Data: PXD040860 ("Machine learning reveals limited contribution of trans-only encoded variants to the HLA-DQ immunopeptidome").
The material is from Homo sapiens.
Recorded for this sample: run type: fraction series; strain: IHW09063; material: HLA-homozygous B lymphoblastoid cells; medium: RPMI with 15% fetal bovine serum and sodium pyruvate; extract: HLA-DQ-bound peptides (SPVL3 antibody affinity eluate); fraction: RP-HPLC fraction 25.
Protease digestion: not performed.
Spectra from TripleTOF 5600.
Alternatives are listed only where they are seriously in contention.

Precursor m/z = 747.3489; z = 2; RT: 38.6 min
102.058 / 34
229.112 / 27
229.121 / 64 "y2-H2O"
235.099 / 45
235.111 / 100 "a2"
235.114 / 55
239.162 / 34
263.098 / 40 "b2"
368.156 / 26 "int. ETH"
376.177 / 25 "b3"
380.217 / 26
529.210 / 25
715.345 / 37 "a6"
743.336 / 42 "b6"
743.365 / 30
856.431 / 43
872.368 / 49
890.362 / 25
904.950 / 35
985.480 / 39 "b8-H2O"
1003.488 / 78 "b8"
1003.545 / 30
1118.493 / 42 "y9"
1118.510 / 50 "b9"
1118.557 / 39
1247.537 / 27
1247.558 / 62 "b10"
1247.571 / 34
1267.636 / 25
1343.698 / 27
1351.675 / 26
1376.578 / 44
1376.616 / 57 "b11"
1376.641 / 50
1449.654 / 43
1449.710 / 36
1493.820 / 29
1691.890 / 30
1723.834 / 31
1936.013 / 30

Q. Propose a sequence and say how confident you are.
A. DFLETHFLDEEV, 0.99